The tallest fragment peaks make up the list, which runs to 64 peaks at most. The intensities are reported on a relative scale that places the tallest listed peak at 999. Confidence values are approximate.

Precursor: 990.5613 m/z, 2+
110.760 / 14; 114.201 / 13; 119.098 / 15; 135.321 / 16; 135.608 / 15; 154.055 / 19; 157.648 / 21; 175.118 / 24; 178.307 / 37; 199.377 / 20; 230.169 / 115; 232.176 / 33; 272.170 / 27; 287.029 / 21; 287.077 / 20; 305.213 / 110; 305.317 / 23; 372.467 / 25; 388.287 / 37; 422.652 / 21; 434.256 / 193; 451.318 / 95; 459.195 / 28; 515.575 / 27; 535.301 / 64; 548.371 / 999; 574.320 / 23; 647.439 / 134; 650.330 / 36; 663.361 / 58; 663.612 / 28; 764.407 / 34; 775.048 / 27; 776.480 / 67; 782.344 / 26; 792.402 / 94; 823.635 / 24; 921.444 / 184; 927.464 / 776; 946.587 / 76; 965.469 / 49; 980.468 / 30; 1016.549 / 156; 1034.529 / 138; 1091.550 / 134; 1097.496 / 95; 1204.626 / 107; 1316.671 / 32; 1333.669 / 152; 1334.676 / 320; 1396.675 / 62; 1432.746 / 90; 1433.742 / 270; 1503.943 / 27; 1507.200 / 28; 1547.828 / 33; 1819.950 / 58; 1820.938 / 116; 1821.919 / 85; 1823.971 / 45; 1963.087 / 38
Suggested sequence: [TMTpro]-ETQEELGLEVPK[TMTpro], probability 0.99
Modified residues: a TMTpro tag on the N-terminus and a TMTpro tag on K12
Elemental formula: C75[13C]14H148N16[15N]4O29
Calculated monoisotopic mass: 1979.1072 Da
Precursor mass error: +0.4 ppm
Cleavages seen: 11 of 11
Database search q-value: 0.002
Protein's organism: Mus musculus
Neutral mass: 1979.108 Da
What each peak is: 305.21 -> whole tag | 434.26 -> b1 | 451.32 -> y1 | 535.30 -> b2 | 548.37 -> y2 | 647.44 -> y3 | 663.36 -> b3 | 764.41 -> a4 | 776.48 -> y4 | 792.40 -> b4 | 921.44 -> b5 | 946.59 -> y6 | 1034.53 -> b6 | 1091.55 -> b7 | 1204.63 -> b8 | 1333.67 -> b9 | 1432.75 -> b10

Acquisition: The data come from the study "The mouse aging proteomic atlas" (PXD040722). Organism of origin: Mus musculus. Experimental condition: strain: C57BL/6J; genotype: wild type; mixed in run: ages 6, 15, 24 and 30 months. Digestion of the proteins employed trypsin. Instrument: Orbitrap Fusion Lumos.